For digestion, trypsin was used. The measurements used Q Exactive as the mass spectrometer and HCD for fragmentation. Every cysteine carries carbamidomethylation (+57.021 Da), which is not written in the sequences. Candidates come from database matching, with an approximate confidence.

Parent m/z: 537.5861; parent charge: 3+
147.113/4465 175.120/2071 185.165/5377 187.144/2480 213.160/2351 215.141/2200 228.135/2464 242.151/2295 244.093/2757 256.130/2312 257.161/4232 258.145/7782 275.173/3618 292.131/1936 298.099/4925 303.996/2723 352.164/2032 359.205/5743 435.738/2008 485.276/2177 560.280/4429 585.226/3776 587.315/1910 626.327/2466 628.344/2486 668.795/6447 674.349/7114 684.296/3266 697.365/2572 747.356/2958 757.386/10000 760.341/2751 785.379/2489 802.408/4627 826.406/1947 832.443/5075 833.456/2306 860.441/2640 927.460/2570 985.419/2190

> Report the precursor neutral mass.
That works out to 1609.736 Da: (m/z − 1.00728) × 3.

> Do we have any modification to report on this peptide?
No modification to report.

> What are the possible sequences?
HCVMGVTEAHVDQK
Reliability: 0.99
Runners-up: none in contention

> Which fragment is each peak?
{"258.15": "y2-NH3", "668.80": "b12(2+)", "298.10": "b2", "147.11": "y1", "257.16": "y2-H2O", "585.23": "b5", "275.17": "y2", "684.30": "b6", "697.37": "y6", "927.46": "y8", "626.33": "y5", "985.42": "b9", "352.16": "int HVD", "826.41": "y7"}

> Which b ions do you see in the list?
b2, b5, b6, b9 and b12.

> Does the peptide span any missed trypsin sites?
The peptide contains none.